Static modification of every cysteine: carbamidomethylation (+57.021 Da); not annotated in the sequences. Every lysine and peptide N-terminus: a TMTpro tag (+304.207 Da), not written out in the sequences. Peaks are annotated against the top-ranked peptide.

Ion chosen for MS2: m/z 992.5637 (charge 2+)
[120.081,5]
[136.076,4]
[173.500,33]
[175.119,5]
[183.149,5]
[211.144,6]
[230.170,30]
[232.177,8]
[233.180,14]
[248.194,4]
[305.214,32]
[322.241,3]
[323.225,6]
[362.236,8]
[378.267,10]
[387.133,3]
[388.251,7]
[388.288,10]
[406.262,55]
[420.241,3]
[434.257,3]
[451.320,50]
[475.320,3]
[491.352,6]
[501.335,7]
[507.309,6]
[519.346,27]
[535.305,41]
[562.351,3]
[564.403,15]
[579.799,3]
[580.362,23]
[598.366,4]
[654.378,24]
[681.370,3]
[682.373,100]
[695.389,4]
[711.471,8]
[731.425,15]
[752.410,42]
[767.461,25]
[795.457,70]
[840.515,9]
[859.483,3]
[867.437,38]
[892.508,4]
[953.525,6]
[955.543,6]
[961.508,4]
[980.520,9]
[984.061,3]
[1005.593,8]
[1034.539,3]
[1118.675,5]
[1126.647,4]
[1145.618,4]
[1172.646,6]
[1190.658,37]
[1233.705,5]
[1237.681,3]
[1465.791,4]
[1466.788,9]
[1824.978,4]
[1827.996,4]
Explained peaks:
m/z 120.081: imm. F
m/z 305.214: cleaved tag
m/z 378.267: a1
m/z 406.262: b1
m/z 451.320: y1
m/z 491.352: a2
m/z 501.335: b2-H2O
m/z 519.346: b2
m/z 564.403: y2
m/z 711.471: y3
m/z 731.425: b4
m/z 840.515: y4
m/z 859.483: b5
m/z 955.543: y5
m/z 984.061: parent-NH3++
m/z 1465.791: y10
Sequence: TLPDQGLDEFLK 99%
Modifications: only the fixed ones; Chemical formula: C78[13C]14H148N16[15N]4O27; Error: -2.3 ppm; Explained intensity: 28%; Protein: Cytochrome P450 4F1 (Cyp4f1, P33274); Precursor neutral mass: 1983.113 Da; Order not fixed by the main ion series: P3-D4, G6-L7
Probably co-isolated: TEFIPLLDGDEK (2+), giving b2 535.305, y2 580.362, b3 682.373, y3 695.389, y4 752.410, b4 795.457, y5 867.437, b5 892.508, y6 980.520, b6 1005.593, b7 1118.675, y8 1190.658, b8 1233.705

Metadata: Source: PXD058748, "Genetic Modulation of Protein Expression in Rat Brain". The sample derives from Rattus norvegicus. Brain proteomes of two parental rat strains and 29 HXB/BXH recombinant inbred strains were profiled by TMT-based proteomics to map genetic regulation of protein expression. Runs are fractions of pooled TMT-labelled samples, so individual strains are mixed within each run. Conditions of this sample: material: whole brain. The digest was prepared with trypsin. The fragmentation method was HCD, and the measurements were made on Orbitrap Fusion.